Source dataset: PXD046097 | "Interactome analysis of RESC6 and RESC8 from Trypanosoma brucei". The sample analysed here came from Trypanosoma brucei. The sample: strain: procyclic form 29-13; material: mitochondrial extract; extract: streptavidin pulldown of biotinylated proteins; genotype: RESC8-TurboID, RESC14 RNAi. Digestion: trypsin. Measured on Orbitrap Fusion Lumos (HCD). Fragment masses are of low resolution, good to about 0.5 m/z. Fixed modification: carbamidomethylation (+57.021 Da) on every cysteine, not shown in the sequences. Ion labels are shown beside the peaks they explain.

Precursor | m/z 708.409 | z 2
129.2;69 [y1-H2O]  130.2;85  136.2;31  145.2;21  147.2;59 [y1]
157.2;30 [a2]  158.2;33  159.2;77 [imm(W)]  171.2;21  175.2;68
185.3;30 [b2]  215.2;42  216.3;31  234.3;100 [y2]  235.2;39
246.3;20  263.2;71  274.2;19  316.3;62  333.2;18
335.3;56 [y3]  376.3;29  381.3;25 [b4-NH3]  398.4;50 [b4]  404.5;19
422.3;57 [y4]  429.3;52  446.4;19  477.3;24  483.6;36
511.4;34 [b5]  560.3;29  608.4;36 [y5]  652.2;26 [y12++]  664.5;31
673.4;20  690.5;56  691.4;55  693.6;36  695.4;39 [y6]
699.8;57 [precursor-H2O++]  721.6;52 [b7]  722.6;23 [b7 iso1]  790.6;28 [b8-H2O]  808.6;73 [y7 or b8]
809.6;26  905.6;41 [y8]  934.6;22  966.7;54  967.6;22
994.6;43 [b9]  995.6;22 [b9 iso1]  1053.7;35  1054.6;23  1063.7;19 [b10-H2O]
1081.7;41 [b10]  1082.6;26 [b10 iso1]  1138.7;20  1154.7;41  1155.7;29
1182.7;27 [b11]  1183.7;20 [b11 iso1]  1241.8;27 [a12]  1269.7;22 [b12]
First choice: IAGRIPISWSTSK (prob. 99%)
Theoretical neutral mass: 1414.7932 Da
Matched intensity: 49%
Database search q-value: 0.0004
From protein: Complex 1 LYR protein domain-containing protein (Tb10.61.1790, Q388C0)